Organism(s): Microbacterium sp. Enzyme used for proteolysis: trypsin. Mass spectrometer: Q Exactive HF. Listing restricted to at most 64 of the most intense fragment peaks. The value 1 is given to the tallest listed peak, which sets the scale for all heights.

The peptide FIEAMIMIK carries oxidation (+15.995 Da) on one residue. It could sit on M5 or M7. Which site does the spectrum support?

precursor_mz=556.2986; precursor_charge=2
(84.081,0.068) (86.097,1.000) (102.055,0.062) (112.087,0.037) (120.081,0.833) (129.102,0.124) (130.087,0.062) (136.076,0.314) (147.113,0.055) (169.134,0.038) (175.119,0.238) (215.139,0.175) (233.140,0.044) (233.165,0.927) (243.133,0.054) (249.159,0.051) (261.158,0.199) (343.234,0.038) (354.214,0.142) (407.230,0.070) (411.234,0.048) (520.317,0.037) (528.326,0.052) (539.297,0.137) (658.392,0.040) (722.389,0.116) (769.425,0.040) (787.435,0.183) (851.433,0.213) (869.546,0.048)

The site is M7, that is, FIEAMIM[Oxidation]IK. y3 at 407.230 and y4 at 520.317 will fit M7 but will not fit M5.

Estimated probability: 99%
Annotation: immonium K-NH3 (84.08), immonium L/I (86.10), immonium E (102.06), immonium F (120.08), y1-H2O (129.10), y1-NH3 (130.09), y1 (147.11), internal-IE-CO (215.14), a2 (233.17), internal-IE (243.13), b2 (261.16), y3-CH4SO (343.23), y3 (407.23), y4 (520.32), y6-CH4SO (658.39), y6 (722.39), y7-CH4SO (787.44), y7 (851.43)